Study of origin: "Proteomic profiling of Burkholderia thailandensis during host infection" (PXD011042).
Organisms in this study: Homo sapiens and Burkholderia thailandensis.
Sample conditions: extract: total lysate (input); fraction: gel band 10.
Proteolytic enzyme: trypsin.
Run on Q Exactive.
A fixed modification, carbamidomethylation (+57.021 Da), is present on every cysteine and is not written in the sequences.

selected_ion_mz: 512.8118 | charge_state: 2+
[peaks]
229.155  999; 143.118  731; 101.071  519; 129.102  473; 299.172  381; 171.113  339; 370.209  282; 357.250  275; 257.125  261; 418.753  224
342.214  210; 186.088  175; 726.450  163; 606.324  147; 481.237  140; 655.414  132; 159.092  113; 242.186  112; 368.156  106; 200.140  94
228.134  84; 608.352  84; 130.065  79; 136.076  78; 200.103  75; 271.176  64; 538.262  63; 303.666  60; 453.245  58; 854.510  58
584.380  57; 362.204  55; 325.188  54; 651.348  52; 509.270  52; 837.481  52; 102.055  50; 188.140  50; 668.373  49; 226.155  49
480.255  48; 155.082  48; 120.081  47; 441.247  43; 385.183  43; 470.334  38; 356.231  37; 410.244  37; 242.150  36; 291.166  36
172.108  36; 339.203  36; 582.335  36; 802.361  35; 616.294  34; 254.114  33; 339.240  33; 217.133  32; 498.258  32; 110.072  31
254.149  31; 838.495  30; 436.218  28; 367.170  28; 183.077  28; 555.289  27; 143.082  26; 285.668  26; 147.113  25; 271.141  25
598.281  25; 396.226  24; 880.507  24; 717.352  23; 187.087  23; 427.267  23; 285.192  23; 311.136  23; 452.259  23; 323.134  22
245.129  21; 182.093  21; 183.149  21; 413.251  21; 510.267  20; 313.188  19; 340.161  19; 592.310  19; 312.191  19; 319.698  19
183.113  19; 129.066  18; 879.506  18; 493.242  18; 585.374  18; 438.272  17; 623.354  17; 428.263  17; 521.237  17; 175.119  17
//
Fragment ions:
229.155,y2
357.250,y3
470.334,y4
584.380,y5
655.414,y6
726.450,y7
854.510,y8
171.113,b2
299.172,b3
370.209,b4
441.247,b5
555.289,b6
668.373,b7
339.240,y3-H2O
319.698,y6-NH3++
837.481,y8-NH3
538.262,b6-NH3
651.348,b7-NH3
143.118,a2
271.176,a3
342.214,a4
413.251,a5
143.082,internal AA
172.108,internal QA-CO
186.088,internal AN
200.103,internal QA
200.140,internal NI-CO
226.155,internal KP
228.134,internal NI
242.150,internal LQ
242.186,internal IK
257.125,internal AAN
271.141,internal QAA
313.188,internal LQA
356.231,internal NIK
385.183,internal QAAN
427.267,internal ANIK
101.071,Imm-Q
Likeliest peptide: GLQAANIKPL (prob. 99%)
Calculated mass: 1023.6077 Da | Mass error: +1.3 ppm | Explained intensity: 65% | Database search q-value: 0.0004 | Observed mass: 1023.609 Da